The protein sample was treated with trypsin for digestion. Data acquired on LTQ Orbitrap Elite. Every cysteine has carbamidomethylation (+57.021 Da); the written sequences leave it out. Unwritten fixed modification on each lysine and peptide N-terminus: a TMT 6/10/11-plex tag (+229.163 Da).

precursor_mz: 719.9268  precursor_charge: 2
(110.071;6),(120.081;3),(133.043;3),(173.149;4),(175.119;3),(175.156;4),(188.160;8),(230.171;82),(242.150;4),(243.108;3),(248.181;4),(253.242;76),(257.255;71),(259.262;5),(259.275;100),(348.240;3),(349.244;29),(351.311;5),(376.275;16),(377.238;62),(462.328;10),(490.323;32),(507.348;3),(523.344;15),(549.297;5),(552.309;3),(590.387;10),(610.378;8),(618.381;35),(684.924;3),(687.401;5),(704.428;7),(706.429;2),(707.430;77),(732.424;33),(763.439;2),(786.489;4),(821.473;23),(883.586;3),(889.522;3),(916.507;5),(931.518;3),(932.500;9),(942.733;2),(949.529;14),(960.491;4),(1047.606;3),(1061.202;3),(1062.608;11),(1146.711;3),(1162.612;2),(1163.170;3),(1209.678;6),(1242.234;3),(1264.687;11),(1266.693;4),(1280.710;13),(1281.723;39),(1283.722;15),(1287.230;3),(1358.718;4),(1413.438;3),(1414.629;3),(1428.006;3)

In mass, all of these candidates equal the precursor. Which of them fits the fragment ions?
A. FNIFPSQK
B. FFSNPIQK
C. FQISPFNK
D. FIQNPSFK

Answer: D
Matched ions (b and y): 3 for A, 3 for B, 7 for C and 12 for D.

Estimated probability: 99%
Peak labels: 120.081 Imm-F | 230.171 cleaved tag | 242.150 int IQ | 243.108 int QN | 349.244 a1 | 376.275 y1 | 377.238 b1 | 462.328 a2 | 490.323 b2 | 523.344 y2 | 590.387 a3 | 610.378 y3 | 618.381 b3 | 704.428 a4 | 707.430 y4 | 732.424 b4 | 821.473 y5 | 916.507 b6 | 931.518 y6-H2O | 932.500 y6-NH3 | 949.529 y6 | 1062.608 y7